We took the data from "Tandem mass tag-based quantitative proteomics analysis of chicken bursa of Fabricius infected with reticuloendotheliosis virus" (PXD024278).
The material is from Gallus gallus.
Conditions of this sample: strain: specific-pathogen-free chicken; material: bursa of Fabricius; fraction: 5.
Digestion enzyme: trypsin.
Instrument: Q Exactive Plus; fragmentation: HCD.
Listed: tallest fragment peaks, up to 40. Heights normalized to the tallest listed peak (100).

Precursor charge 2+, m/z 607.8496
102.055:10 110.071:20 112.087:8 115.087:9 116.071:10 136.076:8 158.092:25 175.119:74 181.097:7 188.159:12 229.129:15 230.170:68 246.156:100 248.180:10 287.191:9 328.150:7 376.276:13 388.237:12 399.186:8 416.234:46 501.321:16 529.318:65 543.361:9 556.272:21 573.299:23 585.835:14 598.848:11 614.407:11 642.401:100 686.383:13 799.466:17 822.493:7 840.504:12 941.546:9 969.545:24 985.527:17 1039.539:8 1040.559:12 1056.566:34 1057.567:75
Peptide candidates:
* (tmt)-GEILPTEAR (prob. 99%)
Modifications: a TMT 6/10/11-plex tag on the N-terminus; Elemental formula: C50[13C]4H92N13[15N]O17; Monoisotopic mass: 1213.6869 Da; Intensity explained: 73%; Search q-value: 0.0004; Order not shown by the fragments: P5-T6
Peak labels: y1 (175.119), y2 (246.156), y5 (573.299), y6 (686.383), y7 (799.466), b1 (287.191), b2 (416.234), b3 (529.318), b4 (642.401), b6 (840.504), b7 (969.545), y1-NH3 (158.092), y2-NH3 (229.129), y5-NH3 (556.272), b6-H2O (822.493), a2 (388.237), a3 (501.321), a4 (614.407), a7 (941.546), precursor-H2O 2+ (598.848), int PTE (328.150), int PTEA (399.186), imm. E (102.055), imm. R-NH3 (112.087), whole tag (230.170)